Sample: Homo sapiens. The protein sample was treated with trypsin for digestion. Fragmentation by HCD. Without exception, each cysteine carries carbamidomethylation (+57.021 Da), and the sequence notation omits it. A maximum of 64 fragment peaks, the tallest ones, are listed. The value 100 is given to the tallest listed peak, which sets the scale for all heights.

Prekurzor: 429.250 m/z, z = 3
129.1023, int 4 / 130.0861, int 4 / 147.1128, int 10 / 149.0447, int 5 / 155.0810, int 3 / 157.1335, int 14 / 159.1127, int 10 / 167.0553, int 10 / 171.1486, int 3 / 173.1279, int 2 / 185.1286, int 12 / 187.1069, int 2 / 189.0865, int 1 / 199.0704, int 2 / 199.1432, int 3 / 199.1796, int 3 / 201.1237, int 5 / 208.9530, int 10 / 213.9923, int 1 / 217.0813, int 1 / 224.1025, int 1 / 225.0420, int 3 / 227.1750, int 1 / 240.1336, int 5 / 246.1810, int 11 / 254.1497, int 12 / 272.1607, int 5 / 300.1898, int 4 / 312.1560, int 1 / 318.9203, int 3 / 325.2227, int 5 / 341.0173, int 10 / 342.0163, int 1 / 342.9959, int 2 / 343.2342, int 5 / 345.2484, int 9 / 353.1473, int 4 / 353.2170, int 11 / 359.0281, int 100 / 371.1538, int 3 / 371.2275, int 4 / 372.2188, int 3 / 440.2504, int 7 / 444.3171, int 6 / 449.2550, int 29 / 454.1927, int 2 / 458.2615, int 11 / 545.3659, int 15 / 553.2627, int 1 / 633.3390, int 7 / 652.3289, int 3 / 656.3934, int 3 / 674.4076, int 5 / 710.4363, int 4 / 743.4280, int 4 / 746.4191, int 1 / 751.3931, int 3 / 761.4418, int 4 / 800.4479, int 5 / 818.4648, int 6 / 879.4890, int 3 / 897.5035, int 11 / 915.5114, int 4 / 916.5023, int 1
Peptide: LASVPGSQ[+0.9840]TVVVK (0.99)
PTMs: deamidation on Q8
Theoretical neutral mass: 1284.7289 Da
Intensity explained: 56%
Organism: Homo sapiens
Peak identities: 129.10 y1-H2O; 130.09 y1-NH3; 147.11 y1; 155.08 int(PG); 157.13 a2; 159.11 int(SV-CO); 171.15 int(VV-CO); 173.13 y3++; 185.13 b2; 187.11 int(SV); 189.09 int(SQ[+0.9840]-CO); 199.07 int(SQ[+0.9840]-H2O); 199.14 int(VV); 201.12 int(TV); 217.08 int(SQ[+0.9840]); 246.18 y2; 254.15 b3-H2O; 272.16 b3; 300.19 int(TVV); 343.23 a4; 345.25 y3; 353.22 b4-H2O; 371.15 int(PGSQ[+0.9840]); 371.23 b4; 372.22 y7-H2O++; 444.32 y4; 449.26 y9-H2O++; 458.26 y9++; 545.37 y5; 656.39 y6-H2O; 674.41 y6; 743.43 y7-H2O; 761.44 y7; 800.45 y8-H2O; 818.46 y8; 897.50 y9-H2O; 915.51 y9